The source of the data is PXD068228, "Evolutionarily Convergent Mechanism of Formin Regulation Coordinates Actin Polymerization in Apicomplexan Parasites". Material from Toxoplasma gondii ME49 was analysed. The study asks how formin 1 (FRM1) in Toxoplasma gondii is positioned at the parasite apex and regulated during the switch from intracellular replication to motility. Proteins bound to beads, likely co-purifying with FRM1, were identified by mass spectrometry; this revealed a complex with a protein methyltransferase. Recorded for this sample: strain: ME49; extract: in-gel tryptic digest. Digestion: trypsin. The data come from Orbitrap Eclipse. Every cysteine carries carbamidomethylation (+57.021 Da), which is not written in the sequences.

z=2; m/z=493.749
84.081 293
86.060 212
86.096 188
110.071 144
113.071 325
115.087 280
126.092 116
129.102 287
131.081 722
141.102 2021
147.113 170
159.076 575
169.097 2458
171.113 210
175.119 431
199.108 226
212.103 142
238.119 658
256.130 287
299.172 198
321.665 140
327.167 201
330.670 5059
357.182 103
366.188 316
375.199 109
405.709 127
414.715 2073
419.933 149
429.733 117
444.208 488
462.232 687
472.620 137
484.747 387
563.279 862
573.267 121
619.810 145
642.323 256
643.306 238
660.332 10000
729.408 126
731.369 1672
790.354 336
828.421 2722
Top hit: GTPAPTSAER
Assignment confidence: 99%
Close rivals: none close
Mods: none; Molecular formula: C40H67N13O16; Monoisotopic mass: 985.4829 Da; Explained intensity: 89%; Backbone bonds with an ion: 7 of 9; Protein match: Uncharacterized protein (TGME49_220510, S8GH04); Position in protein: 109-118; Species: Toxoplasma gondii; Observed mass: 985.483 Da
Ion assignments: y1 175.119, y3 375.199, y4 462.232, y5 563.279, y6 660.332, y6++ 330.670, y7 731.369, y7++ 366.188, y8 828.421, y8++ 414.715, b2 159.076, b3 256.130, b4 327.167, y6-H2O 642.323, y6-NH3 643.306, y6-H2O++ 321.665, y8-H2O++ 405.709, b3-H2O 238.119, a2 131.081, a4 299.172, p-H2O++ 484.747, internal PA-CO 141.102, internal PA 169.097, internal TP-CO 171.113, internal TP 199.108